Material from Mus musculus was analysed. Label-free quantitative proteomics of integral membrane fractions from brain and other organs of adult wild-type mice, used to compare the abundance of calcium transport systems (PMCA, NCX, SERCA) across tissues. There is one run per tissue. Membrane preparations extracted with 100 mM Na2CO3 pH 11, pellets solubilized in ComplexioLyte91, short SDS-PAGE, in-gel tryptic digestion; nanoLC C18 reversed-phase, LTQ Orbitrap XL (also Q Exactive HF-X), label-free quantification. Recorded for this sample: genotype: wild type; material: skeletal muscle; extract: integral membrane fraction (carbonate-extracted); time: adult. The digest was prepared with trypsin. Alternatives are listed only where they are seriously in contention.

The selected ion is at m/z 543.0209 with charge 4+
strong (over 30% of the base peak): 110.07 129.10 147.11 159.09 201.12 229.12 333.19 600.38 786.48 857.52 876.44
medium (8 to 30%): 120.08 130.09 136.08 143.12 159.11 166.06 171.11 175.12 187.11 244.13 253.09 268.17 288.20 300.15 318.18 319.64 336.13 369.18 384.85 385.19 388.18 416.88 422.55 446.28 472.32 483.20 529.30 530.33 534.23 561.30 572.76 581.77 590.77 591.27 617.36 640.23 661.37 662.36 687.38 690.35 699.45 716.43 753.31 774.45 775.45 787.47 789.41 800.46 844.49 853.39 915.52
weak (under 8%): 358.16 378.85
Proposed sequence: (+27.99)-HSTFHGEDKLISVEDLWK (favoured, 80%) or HS(+27.99)TFHGEDKLISVEDLWK (outside chance, 5%)
The site of the modification is ambiguous.
Protein: Stromal interaction molecule 1 (Stim1, P70302)
Protein positions: 105-122
Taxon: Mus musculus
Observed mass: 2168.054 Da
Ions assigned (top candidate): H immonium at 110.07, F immonium at 120.08, y1-H2O at 129.10, y1-NH3 at 130.09, y1 at 147.11, W immonium at 159.09, b1 at 166.06, b2 at 253.09, b5 2+ at 319.64, y2 at 333.19, b3-H2O at 336.13, internal-EDL at 358.16, y3 at 446.28, b4-H2O at 483.20, b9 2+ at 534.23, y4 at 561.30, b10-H2O 2+ at 581.77, b10 2+ at 590.77, b10 2+ M+1 at 591.27, y5 at 690.35, y6 at 789.41, b15-H2O 2+ at 853.39, y7 at 876.44